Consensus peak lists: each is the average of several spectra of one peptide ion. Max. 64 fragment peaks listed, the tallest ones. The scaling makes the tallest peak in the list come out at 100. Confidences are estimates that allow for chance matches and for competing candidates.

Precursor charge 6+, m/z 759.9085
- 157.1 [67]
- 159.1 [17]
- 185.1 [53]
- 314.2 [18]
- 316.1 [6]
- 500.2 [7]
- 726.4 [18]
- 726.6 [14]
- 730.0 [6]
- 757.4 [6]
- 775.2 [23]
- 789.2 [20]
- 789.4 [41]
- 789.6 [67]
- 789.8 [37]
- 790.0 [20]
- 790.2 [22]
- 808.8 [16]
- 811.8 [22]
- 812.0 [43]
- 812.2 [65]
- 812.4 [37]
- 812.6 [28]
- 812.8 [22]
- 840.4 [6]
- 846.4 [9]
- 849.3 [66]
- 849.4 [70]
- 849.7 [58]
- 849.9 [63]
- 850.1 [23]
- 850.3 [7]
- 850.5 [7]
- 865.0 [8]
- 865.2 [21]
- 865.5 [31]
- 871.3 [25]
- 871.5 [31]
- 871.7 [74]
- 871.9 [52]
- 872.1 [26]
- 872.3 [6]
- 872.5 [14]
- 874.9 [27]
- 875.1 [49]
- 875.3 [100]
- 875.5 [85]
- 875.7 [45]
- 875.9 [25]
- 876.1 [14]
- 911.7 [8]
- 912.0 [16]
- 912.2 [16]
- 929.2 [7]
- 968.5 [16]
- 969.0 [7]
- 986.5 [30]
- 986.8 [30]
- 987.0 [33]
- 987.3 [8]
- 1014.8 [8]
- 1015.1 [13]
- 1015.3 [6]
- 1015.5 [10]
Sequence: ALEWLADIWWDDKKHYNPSLKDRLTISKDTSKNQVVLK
How sure: toss-up, 60%
Peak labels:
- a2, 157.1
- b2, 185.1
- b3, 314.2
- imm. W, 159.1
- y24+++, 929.2
- b4, 500.2

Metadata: The spectra were recorded with HCD fragmentation. Fragment masses are of low resolution, good to about 0.5 m/z.